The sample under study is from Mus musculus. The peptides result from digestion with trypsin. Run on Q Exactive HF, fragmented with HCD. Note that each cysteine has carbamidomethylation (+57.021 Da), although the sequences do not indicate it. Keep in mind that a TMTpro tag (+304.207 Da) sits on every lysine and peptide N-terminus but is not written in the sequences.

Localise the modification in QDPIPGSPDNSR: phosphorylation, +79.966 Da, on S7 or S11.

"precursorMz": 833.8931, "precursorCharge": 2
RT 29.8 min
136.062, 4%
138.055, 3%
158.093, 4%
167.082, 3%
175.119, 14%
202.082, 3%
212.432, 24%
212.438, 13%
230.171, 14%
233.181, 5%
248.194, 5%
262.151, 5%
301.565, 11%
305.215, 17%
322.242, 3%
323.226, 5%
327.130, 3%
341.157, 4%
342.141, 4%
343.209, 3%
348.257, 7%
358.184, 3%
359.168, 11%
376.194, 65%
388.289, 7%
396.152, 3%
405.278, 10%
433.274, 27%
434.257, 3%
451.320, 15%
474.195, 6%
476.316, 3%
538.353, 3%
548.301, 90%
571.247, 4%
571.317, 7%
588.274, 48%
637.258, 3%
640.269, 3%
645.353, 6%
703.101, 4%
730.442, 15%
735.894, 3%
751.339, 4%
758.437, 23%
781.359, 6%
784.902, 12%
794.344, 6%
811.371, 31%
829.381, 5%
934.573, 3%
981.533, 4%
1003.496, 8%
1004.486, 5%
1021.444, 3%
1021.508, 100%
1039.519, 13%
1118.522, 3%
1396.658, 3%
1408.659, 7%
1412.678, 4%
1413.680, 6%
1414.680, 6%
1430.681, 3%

It sits on S7: QDPIPGS(+79.97)PDNSR. Evidence: y2+ at 262.151, y3+ at 376.194 and y5+ at 588.274. Fits S7. Does not fit S11.

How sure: 0.99
Peak assignments: 1021.508 = y10-H3PO4+; 548.301 = b2+; 376.194 = y3+; 588.274 = y5+; 811.371 = y8-H3PO4+; 433.274 = b1+; 758.437 = b4+; 305.215 = whole tag; 730.442 = a4+; 175.119 = y1+; 784.902 = precursor-H3PO4++; 359.168 = y3-NH3+; 405.278 = a1+; 474.195 = y4-NH3+; 645.353 = b3+; 262.151 = y2+; 981.533 = b7-H3PO4+; 571.247 = y5-NH3+; 158.093 = y1-NH3+; 202.082 = int NS; 327.130 = int PDN; 358.184 = y3-H2O+